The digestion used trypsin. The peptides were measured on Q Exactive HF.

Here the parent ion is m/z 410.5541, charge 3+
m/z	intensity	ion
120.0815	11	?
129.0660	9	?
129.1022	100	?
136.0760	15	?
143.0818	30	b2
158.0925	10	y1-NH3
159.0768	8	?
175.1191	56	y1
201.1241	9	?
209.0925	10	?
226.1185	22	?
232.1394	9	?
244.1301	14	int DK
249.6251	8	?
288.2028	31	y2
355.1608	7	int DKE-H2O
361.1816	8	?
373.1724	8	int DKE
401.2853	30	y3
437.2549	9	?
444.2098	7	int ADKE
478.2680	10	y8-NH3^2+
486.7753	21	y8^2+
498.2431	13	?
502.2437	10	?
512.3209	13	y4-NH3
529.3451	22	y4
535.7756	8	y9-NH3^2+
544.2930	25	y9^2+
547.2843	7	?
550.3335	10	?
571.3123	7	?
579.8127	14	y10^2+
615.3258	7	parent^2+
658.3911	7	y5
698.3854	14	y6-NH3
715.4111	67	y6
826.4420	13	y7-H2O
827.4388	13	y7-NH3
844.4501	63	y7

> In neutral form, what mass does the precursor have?
From (m/z − 1.00728) × 3 we get 1228.640 Da.

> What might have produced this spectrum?
AADKEGEQLLR (almost certain, 99%)

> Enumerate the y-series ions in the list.
y1, y2, y3, y4, y5, y6, y7, y8, y9 and y10.

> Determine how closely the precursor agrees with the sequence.
The calculated m/z equals 410.5543; accordingly, the error equals -0.6 ppm.